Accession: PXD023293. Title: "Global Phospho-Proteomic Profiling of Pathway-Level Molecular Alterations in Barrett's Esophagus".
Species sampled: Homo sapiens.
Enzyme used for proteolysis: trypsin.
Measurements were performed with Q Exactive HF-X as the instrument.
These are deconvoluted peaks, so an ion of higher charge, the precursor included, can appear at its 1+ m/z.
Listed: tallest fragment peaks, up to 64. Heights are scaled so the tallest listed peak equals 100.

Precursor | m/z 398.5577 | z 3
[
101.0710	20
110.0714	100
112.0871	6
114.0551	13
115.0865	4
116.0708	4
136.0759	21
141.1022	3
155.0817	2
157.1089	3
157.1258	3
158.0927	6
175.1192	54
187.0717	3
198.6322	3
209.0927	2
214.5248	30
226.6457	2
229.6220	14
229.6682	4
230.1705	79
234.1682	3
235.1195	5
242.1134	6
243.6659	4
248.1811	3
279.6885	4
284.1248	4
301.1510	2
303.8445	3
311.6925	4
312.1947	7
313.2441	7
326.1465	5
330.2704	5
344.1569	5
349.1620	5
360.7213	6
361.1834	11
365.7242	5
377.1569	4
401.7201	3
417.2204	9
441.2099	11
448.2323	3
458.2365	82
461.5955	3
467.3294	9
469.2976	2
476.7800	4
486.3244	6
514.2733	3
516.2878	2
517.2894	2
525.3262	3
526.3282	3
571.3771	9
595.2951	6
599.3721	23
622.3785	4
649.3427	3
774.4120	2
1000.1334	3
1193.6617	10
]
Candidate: [+42.0106]-AQK[+229.1629]HPGER
Posterior probability: 99%
Other candidates: n/a
Calculated monoisotopic mass: 1192.6516 Da | Error: -0.2 ppm | Intensity explained: 71% | Cleavages seen: 6 of 7 | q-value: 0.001 | Taxon: Homo sapiens | Precursor neutral mass: 1192.651 Da
What each peak is:
imm(Q): 101.0710
imm(H): 110.0714
imm(R-NH3): 112.0871
b1: 114.0551
int(PG): 155.0817
y1-H2O: 157.1089
y1-NH3: 158.0927
y1: 175.1192
int(GE): 187.0717
y4^2+: 229.6220
whole tag: 230.1705
int(HP): 235.1195
b2: 242.1134
int(PGE): 284.1248
y3-NH3: 344.1569
y3: 361.1834
y4-NH3: 441.2099
y4: 458.2365
y6^2+: 476.7800
int(QK[+229.1629]): 486.3244
a3: 571.3771
y5: 595.2951
b3: 599.3721
prec: 1193.6617